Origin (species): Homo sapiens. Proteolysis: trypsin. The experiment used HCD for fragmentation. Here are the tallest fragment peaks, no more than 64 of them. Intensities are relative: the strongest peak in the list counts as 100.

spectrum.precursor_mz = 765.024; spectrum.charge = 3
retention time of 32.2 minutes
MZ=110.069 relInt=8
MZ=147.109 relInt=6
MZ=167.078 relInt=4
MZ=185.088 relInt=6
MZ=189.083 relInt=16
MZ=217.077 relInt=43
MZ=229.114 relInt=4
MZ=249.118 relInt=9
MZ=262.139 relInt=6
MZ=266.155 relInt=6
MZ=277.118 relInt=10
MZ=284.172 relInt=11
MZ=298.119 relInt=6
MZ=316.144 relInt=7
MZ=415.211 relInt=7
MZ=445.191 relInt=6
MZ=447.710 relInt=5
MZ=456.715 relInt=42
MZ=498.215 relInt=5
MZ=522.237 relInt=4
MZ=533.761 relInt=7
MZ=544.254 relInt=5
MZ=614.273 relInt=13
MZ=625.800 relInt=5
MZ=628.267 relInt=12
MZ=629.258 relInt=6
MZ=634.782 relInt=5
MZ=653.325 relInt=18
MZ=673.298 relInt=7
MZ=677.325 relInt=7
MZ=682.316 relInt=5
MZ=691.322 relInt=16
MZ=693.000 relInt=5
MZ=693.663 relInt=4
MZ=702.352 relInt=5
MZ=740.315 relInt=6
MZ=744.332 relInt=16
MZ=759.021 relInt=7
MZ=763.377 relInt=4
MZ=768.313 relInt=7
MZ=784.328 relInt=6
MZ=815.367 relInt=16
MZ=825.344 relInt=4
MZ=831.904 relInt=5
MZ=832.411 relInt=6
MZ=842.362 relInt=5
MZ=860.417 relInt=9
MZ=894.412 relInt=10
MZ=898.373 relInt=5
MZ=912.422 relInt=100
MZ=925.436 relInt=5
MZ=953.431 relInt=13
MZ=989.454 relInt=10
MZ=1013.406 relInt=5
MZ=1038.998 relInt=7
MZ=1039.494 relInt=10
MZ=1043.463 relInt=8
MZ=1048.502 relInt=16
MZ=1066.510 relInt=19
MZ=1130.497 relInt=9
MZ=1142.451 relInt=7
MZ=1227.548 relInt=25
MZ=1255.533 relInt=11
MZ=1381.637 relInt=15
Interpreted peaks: y2 at 284.17; y3 at 415.21; y4 at 544.25; y5 at 673.30; y6 at 744.33; y7 at 815.37; y8 at 912.42; y8++ at 456.72; y9 at 1043.46; y9++ at 522.24; y10 at 1130.50; y11 at 1227.55; y11++ at 614.27; y14++ at 763.38; y15++ at 831.90; y16++ at 860.42; y18++ at 989.45; y19++ at 1039.00; y19+++ at 693.00; b4 at 445.19; b7 at 768.31; b8 at 825.34; b9 at 953.43; b10 at 1066.51; b10++ at 533.76; b12++ at 625.80; b13 at 1381.64; b13++ at 691.32; y8-H2O at 894.41; y8-H2O++ at 447.71; b10-H2O at 1048.50; b13-H2O++ at 682.32; a7 at 740.32; a9 at 925.44; precursor-H2O+++ at 759.02; internal PAAEE at 498.22; internal PAAEEM at 629.26; imm(H) at 110.07; y15++ 13C at 832.41; y19++ 13C at 1039.49
Shortlist:
- SEVEEGHGKLPSMPAAEEMHK | 0.99
Modifications: none
Elemental formula: C96H153N27O34S2
Calculated monoisotopic mass: 2292.0515 Da
Intensity explained: 69%
Bond coverage: 18 of 20
Measured neutral mass: 2292.050 Da
Residues the ladder does not order: S1-E2, H20-K21